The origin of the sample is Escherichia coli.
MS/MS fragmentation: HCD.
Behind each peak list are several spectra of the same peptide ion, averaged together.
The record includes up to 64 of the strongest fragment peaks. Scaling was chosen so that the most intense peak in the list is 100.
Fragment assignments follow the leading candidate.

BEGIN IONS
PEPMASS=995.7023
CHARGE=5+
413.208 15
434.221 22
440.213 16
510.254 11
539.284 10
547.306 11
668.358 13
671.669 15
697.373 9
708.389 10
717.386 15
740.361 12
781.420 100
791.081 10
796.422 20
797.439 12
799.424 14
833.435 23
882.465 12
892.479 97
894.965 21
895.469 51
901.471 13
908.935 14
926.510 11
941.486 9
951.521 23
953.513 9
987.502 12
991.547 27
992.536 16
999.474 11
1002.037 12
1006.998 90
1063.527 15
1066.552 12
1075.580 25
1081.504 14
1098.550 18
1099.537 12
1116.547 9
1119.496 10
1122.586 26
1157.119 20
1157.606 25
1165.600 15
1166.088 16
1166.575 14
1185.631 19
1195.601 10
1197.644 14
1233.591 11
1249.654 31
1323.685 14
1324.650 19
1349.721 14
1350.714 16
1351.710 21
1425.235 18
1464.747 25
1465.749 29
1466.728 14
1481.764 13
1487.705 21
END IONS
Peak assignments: internal PVTD 413.21, y_4 434.22, y_5 547.31, b_17^3 668.36, y_18^3 671.67, b_5 697.37, b_18^3 717.39, y_7 781.42, b_21^3 833.44, b_22^3 882.47, b_23^3 901.47, y_16^2 908.94, y_9 951.52, b_17^2 1002.04, y_18^2 1007.00, y_19^2 1063.53, y_10 1066.55, b_18^2 1075.58, b_19^2 1157.12, b_19^2 isotope 1157.61, y_21^2 1165.60, y_21^2 isotope 1166.09, y_21^2 2nd isotope 1166.58, b_20^2 1185.63, y_11 1195.60, b_21^2 1249.65, y_12 1324.65, b_23^2 1351.71, b_24^2 1425.24, b_25^2 1481.76, y_13 1487.71
Proposed peptides: {"RWPEKPIYLGAQAHLQNFYGQFGFIPVTDIYEEDGIPHIGMAR": 0.90}
Modifications: none
Elemental formula: C232H337N59O62S
Intensity explained: 53%
Bond coverage: 19 of 42